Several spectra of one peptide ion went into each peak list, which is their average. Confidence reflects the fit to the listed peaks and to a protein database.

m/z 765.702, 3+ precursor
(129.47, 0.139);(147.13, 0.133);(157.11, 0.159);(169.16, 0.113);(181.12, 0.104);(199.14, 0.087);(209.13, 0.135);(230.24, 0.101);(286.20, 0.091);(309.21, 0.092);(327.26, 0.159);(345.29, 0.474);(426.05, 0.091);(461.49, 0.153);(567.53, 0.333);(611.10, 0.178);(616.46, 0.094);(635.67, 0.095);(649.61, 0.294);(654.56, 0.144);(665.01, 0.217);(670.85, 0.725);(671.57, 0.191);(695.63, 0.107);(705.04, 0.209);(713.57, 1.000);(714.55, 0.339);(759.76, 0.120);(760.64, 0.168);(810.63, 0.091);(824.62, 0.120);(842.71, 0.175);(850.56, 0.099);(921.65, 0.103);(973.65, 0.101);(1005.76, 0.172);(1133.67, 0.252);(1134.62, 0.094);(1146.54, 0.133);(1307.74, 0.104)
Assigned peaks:
y1	147.13
b2	157.11
b3	286.20
y3-18	327.26
y3	345.29
y8^2	426.05
y9^2	461.49
y11^2	567.53
y12^2	611.10
y6	616.46
y13^2	654.56
y19^3	670.85
y14^2	705.04
y7	713.57
y7 iso1	714.55
y16^2	842.71
y8	850.56
y9	921.65
y19^2	1005.76
y11	1133.67
y11 iso1	1134.62
y13	1307.74
Hits: {"VGEPTQM[+15.9949]QTSSPDAHPASLPTK": "high"}
Calculated mass: 2294.0849 Da | Intensity explained: 69% | Bonds covered: 13 of 21 | Order not shown by the fragments: V1-G2, P4-Q6, M7-Q8, P12-D13, A17-L19, P20-T21

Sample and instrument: Material from Zea mays was analysed. Frag. method: HCD. MS2 resolution: low (0.5 m/z tolerance).